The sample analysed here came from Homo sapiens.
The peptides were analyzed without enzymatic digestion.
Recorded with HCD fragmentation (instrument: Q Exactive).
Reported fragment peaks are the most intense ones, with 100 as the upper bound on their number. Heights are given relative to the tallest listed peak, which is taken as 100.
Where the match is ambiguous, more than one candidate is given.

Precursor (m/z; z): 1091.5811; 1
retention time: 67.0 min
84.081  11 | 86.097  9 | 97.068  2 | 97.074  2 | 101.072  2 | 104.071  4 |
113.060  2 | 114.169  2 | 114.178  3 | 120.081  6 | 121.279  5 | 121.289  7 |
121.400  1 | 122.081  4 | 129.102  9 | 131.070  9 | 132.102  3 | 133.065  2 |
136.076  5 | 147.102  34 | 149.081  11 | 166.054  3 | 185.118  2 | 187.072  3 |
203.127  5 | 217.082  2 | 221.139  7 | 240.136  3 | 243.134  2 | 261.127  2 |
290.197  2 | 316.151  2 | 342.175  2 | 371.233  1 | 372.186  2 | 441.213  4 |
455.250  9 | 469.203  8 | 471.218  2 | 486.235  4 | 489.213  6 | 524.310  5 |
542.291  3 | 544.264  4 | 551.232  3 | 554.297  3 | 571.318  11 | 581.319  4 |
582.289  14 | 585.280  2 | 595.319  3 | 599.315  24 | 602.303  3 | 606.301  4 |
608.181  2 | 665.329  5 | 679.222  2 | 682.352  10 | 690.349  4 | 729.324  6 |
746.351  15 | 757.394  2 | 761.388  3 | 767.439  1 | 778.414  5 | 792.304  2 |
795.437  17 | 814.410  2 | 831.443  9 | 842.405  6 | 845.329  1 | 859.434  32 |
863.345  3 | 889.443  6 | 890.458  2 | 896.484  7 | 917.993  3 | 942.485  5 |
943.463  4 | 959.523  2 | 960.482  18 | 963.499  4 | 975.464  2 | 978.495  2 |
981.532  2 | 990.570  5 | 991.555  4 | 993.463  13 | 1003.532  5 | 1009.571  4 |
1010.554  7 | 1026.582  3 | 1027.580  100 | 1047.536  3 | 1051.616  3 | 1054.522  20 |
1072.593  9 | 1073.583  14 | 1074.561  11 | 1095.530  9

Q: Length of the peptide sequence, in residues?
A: Residue count: 9.

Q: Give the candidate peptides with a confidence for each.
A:
* KENNIM[+15.9949]ITL 99%

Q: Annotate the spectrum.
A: 84.081: immonium K-NH3 | 86.097: immonium L/I | 132.102: y1 | 342.175: int(NNI) | 372.186: b3 | 469.203: b4-NH3 | 471.218: int(ENNI) | 486.235: b4 | 489.213: int(NNIM[+15.9949]) | 571.318: a5 | 582.289: b5-NH3 | 599.315: b5 | 682.352: b6-CH4SO | 729.324: b6-NH3 | 746.351: b6 | 795.437: b7-CH4SO | 831.443: a7 | 842.405: b7-NH3 | 859.434: b7 | 896.484: b8-CH4SO | 943.463: b8-NH3 | 960.482: b8 | 1027.580: p-CH4SO